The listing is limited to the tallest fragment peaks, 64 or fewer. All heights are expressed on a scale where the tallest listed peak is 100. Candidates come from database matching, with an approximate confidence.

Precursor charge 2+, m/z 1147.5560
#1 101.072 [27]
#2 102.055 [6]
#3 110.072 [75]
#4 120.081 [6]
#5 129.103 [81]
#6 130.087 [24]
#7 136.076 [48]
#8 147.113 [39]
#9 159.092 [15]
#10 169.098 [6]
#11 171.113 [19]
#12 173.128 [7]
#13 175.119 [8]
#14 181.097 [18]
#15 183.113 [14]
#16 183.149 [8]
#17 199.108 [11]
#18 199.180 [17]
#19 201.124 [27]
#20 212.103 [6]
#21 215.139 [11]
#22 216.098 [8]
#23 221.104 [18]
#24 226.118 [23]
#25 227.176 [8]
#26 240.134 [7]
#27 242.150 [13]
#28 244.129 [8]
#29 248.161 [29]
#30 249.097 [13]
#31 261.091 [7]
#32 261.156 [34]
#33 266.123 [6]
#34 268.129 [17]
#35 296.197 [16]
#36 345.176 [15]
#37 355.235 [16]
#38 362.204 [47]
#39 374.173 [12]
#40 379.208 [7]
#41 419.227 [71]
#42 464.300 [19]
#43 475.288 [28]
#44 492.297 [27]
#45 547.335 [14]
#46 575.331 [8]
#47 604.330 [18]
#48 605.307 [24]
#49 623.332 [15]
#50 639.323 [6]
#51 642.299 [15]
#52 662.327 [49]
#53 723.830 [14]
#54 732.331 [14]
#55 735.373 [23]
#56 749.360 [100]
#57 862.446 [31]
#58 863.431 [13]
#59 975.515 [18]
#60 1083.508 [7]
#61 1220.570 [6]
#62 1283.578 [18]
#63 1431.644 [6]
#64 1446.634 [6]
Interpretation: ILQHM[+15.9949]VETDAEYIMELTNK
Probability correct: 0.99
Other contenders: nothing close
PTMs: oxidation on M5; Formula: C99H160N24O34S2; Intensity explained: 49%; Cleavages seen: 13 of 18; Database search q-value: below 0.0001; Protein match: UTP--glucose-1-phosphate uridylyltransferase (NCU02797, Q7SEL5); Residues: 275-293; Protein's organism: Neurospora crassa; Neutral mass: 2293.097 Da; Residues the ladder does not order: V6-D9, A10-E11
Explained peaks: 147.113 is y(1) | 261.156 is y(2) | 362.204 is y(3) | 475.288 is y(4) | 604.330 is y(5) | 735.373 is y(6) | 227.176 is b(2) | 355.235 is b(3) | 492.297 is b(4) | 639.323 is b(5) | 1083.508 is b(9) | 1283.578 is b(11) | 642.299 is b(11)²⁺ | 723.830 is b(12)²⁺ | 129.103 is y(1)-H2O | 130.087 is y(1)-NH3 | 244.129 is y(2)-NH3 | 345.176 is y(3)-NH3 | 575.331 is b(5)-CH4SO | 199.180 is a(2) | 464.300 is a(4) | 374.173 is internal-IME | 379.208 is internal-LQH | 101.072 is immonium Q | 102.055 is immonium E | 110.072 is immonium H | 136.076 is immonium Y

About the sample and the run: Source organism: Neurospora crassa. Sample conditions: strain: FGSC 2489; genotype: wild type; medium: Vogel's salts, pre-grown on 2% sucrose; treatment: D-galacturonic acid + L-rhamnose; dose: 1 mM each; time: 2 minute. The digestion used trypsin. Data were collected on Q Exactive.